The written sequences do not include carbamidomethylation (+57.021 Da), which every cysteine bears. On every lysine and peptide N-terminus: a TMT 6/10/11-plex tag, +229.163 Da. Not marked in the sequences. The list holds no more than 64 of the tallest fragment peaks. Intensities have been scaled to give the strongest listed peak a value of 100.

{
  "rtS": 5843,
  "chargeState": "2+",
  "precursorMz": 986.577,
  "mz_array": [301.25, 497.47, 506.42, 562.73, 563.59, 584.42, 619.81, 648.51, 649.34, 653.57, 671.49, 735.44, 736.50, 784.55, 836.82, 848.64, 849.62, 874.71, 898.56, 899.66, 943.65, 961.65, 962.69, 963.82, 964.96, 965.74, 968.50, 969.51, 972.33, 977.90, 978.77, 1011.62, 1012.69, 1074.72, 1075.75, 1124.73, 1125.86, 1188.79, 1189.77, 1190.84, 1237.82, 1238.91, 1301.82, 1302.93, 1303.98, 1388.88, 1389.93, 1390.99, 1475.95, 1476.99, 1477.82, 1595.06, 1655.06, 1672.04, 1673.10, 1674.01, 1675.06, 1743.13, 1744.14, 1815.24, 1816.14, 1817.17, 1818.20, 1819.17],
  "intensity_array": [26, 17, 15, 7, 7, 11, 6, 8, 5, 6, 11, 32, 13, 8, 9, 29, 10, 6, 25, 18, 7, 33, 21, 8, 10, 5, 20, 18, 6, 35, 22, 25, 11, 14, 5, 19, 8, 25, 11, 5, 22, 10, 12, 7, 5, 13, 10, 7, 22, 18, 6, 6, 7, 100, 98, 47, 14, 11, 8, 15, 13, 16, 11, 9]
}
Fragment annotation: [(648.51, "y5+"), (735.44, "y6+ +S"), (848.64, "y7+ +L"), (961.65, "y8+ +L"), (1074.72, "y9+ +I"), (1188.79, "y10+ +N"), (1301.82, "y11+ +L"), (1388.88, "y12+ +S"), (1475.95, "y13+ +S"), (1672.04, "y15+ +PV"), (836.82, "y15++"), (301.25, "b1+ +A"), (497.47, "b3+ +PV"), (584.42, "b4+ +S"), (671.49, "b5+ +S"), (784.55, "b6+ +L"), (898.56, "b7+ +N"), (1011.62, "b8+ +I"), (1124.73, "b9+ +L"), (1237.82, "b10+ +L"), (943.65, "y8-H2O+"), (1655.06, "y15-NH3+"), (653.57, "b5-H2O+"), (1595.06, "b14-NH3+"), (977.90, "precursor-H2O++"), (736.50, "y6+ M+1"), (849.62, "y7+ M+1"), (899.66, "b7+ M+1"), (962.69, "y8+ M+1"), (1012.69, "b8+ M+1"), (1075.75, "y9+ M+1"), (1125.86, "b9+ M+1"), (1189.77, "y10+ M+1"), (1238.91, "b10+ M+1"), (1302.93, "y11+ M+1"), (1389.93, "y12+ M+1"), (1476.99, "y13+ M+1"), (1673.10, "y15+ M+1")]
Best candidate: APVSSLNILLSSTVWR
Probability: 99%
PTMs: only the fixed ones
Protein: Probable phosphoketolase (Synpcc7942_2080, Q31LF9)
Protein positions: 521-536

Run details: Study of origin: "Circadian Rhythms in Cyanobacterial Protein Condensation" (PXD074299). In terms of species, the sample is from Synechococcus elongatus PCC 7942 = FACHB-805. The sample: strain: PCC 7942; time: dusk; extract: insoluble pellet fraction. Protein digestion was performed with trypsin. The mass spectrometer used was Orbitrap Fusion Lumos, with CID as the fragmentation method. Fragments were measured at unit resolution, so match them within 0.5 m/z.